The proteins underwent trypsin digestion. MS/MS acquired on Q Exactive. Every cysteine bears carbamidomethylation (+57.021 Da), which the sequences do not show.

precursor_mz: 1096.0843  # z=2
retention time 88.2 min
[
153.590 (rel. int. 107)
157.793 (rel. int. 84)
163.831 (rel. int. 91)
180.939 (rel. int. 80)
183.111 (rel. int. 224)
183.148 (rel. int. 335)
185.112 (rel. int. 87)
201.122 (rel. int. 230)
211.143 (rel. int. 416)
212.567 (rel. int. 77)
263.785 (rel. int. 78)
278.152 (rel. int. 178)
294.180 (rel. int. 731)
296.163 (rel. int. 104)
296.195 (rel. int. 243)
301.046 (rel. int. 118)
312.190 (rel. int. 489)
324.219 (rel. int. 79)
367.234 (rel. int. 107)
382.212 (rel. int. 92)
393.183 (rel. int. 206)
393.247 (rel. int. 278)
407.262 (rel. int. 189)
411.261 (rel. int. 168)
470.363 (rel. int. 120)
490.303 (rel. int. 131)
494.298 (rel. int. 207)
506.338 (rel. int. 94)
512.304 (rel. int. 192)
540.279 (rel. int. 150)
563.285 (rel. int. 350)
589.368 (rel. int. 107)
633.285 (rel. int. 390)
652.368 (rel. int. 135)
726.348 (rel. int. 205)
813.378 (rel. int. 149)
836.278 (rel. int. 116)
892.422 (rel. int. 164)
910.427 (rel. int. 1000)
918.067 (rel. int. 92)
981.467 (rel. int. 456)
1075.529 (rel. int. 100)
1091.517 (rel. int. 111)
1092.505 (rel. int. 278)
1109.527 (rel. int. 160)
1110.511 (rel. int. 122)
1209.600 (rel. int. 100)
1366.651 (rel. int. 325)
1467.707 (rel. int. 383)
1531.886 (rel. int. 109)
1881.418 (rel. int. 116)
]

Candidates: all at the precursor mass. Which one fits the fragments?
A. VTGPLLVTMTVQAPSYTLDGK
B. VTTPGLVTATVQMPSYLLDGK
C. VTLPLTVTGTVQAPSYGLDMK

C, VTLPLTVTGTVQAPSYGLDMK. Matched b and y ion counts: 2 for A, 1 for B and 12 for C.

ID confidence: 99%
What each peak is: y2 at 278.152; y3 at 393.183; y5 at 563.285; y6 at 726.348; y7 at 813.378; y8 at 910.427; y9 at 981.467; y10 at 1109.527; y13 at 1366.651; y14 at 1467.707; b2 at 201.122; b4 at 411.261; y8-H2O at 892.422; y10-H2O at 1091.517; y10-NH3 at 1092.505; b2-H2O at 183.111; b3-H2O at 296.195; b4-H2O at 393.247; b5-H2O at 506.338; int LP-CO at 183.148; int LP at 211.143; int TLP-H2O at 294.180; int TLP at 312.190; int PLTVT at 512.304; int PSYGLD at 633.285